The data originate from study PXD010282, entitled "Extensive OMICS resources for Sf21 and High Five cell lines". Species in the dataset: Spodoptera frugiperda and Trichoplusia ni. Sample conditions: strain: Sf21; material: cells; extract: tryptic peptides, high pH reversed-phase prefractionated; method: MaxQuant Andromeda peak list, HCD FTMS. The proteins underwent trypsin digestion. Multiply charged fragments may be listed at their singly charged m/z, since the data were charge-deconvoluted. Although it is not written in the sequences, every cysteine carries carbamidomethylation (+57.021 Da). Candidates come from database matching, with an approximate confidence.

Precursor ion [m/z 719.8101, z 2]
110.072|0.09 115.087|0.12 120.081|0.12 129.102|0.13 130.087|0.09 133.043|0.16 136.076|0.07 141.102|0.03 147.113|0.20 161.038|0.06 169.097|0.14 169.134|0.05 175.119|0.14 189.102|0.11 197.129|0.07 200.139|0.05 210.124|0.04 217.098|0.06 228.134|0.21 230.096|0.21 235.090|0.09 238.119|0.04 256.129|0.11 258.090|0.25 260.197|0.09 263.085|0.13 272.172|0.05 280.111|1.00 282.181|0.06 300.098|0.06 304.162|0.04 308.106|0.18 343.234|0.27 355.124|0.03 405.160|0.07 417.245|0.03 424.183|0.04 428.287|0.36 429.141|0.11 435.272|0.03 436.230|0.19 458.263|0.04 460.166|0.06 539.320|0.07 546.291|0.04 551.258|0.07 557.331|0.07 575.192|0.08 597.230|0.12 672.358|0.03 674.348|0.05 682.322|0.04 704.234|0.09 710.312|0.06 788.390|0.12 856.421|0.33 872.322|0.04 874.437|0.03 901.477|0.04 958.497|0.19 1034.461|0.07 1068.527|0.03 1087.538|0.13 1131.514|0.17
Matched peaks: y1 = 147.11, y2 = 260.20, y4 = 428.29, y5 = 557.33, y6 = 672.36, y7 = 874.44, y8 = 1034.46, y9 = 1131.51, b2 = 308.11, b3 = 405.16, y1-H2O = 129.10, y1-NH3 = 130.09, y5-H2O = 539.32, y7-H2O = 856.42, a1 = 133.04, a2 = 280.11, PA-CO internal = 141.10, PA internal = 169.10, PC-CO internal = 230.10, PC internal = 258.09, PAI internal = 282.18, PCW(+15.99) internal = 460.17, PCW(+15.99)D internal = 575.19, PCW(+15.99)DE internal = 704.23, F immonium = 120.08
Possible peptides:
1. CFPCW(+15.99)DEPAIK, probability 90%
Modified residues: oxidation on W5; Chemical formula: C64H91N15O19S2; Mass error: -0.0 ppm; Matched intensity: 56%; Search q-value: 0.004; Neutral mass: 1437.606 Da